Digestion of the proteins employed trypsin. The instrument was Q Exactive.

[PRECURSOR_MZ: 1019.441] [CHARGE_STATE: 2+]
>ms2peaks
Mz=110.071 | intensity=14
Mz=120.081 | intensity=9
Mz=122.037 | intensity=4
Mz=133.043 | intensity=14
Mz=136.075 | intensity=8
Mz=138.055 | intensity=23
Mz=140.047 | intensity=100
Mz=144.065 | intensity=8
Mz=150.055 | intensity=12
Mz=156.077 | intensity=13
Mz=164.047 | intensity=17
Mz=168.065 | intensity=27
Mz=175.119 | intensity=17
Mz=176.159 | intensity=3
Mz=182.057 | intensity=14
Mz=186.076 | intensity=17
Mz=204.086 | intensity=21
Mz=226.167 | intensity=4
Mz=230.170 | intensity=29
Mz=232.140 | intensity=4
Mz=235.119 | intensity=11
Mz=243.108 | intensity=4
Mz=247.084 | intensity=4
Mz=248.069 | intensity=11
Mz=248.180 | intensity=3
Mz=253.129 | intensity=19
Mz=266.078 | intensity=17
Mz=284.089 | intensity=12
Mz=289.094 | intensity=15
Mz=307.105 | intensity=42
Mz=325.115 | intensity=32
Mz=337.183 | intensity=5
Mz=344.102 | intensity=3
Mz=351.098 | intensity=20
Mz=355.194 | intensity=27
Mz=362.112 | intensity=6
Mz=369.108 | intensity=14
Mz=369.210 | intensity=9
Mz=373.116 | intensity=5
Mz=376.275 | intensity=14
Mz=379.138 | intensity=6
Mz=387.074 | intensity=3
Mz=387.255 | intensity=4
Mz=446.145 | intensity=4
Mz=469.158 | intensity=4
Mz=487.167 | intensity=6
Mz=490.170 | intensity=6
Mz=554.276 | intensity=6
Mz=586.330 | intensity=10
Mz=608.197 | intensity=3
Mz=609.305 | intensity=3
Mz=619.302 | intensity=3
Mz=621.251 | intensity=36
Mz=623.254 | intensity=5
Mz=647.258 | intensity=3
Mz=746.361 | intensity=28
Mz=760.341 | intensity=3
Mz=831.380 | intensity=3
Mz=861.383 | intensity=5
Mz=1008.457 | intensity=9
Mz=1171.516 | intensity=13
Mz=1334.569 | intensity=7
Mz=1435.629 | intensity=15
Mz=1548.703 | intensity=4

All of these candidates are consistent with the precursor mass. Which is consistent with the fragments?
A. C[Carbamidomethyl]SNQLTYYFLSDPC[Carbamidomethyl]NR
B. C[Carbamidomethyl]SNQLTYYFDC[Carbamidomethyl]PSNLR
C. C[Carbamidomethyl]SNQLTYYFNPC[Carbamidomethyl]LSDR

Pick B, C[Carbamidomethyl]SNQLTYYFDC[Carbamidomethyl]PSNLR. In terms of matched b and y ions, the counts are 10 for A, 12 for B and 10 for C.

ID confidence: very high, 99%
Fragment assignments: 175.12 y1, 586.33 y5, 746.36 y6, 861.38 y7, 1008.46 y8, 1171.52 y9, 1334.57 y10, 1435.63 y11, 1548.70 y12, 248.07 b2, 362.11 b3, 490.17 b4, 344.10 b3-H2O, 133.04 a1, 373.12 internal DC[Carbamidomethyl]P, 120.08 Imm-F, 136.08 Imm-Y